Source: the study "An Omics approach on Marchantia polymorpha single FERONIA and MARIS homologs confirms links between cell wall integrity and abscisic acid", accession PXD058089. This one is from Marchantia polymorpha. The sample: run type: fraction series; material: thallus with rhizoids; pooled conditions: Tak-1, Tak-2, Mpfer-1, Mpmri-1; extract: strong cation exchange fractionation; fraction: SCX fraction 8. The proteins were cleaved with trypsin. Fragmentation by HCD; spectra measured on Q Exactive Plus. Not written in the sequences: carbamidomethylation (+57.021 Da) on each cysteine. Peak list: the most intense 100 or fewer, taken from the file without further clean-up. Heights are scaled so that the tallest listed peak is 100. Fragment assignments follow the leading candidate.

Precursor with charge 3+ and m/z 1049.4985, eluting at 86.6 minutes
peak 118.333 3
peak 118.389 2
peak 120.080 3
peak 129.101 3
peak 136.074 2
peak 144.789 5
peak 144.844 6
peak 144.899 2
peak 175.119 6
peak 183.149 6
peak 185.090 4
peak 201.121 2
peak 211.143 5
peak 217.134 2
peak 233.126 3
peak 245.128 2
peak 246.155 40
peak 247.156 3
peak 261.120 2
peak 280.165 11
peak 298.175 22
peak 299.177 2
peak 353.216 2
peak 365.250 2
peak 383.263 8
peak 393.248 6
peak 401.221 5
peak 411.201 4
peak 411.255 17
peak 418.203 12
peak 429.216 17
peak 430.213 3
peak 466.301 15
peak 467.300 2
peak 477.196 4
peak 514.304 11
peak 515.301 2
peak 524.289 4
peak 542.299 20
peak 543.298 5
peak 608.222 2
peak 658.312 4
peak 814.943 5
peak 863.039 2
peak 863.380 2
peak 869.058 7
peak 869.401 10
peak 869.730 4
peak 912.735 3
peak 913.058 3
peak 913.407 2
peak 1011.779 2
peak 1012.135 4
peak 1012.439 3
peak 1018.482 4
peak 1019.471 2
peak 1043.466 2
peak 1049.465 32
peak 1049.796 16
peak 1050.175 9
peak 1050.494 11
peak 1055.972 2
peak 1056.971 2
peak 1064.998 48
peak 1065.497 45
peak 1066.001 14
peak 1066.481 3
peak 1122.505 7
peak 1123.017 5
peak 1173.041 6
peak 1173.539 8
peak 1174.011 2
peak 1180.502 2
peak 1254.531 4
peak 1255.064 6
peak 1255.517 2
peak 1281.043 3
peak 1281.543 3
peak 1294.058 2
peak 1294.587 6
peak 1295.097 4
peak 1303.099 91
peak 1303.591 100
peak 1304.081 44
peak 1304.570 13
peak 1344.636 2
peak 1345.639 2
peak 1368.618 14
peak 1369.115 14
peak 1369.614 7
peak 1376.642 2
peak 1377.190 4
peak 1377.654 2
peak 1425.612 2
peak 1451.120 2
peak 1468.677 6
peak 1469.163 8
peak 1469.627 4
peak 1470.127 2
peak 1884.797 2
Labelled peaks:
120.080 → imm F
136.074 → imm Y
175.119 → y1
183.149 → a2
185.090 → int(PS)
201.121 → int(SL)
211.143 → b2
217.134 → int(PF-CO)
233.126 → int(PY-CO)
245.128 → int(PF)
246.155 → y2
247.156 → y2 13C
261.120 → int(PY)
280.165 → b3-H2O
298.175 → b3
299.177 → b3 13C
383.263 → a4
393.248 → b4-H2O
411.255 → b4
418.203 → y4
429.216 → int(PSLM)
477.196 → int(PYTD)
514.304 → a5
524.289 → b5-H2O
542.299 → b5
543.298 → b5 13C
658.312 → y12^2+
1018.482 → b9
1055.972 → y19-H2O^2+
1064.998 → y19^2+
1065.497 → y19^2+ 13C
1066.001 → y19^2+ 13C2
1122.505 → y20^2+
1173.041 → y21^2+
1173.539 → y21^2+ 13C
1294.587 → y23-NH3^2+
1295.097 → y23-NH3^2+ 13C
1303.099 → y23^2+
1303.591 → y23^2+ 13C
1304.081 → y23^2+ 13C2
1368.618 → y24^2+
1369.115 → y24^2+ 13C
1369.614 → y24^2+ 13C2
1468.677 → y26^2+
Suggested sequence: LPSLMPYTDPTTSYYTPPFRPTSDGDAR
Est. probability: 0.90
Alternatives: none in contention
Modifications: none
Chemical formula: C141H208N34O46S
Intensity explained: 72%
Organism: Marchantia polymorpha
Neutral mass: 3145.474 Da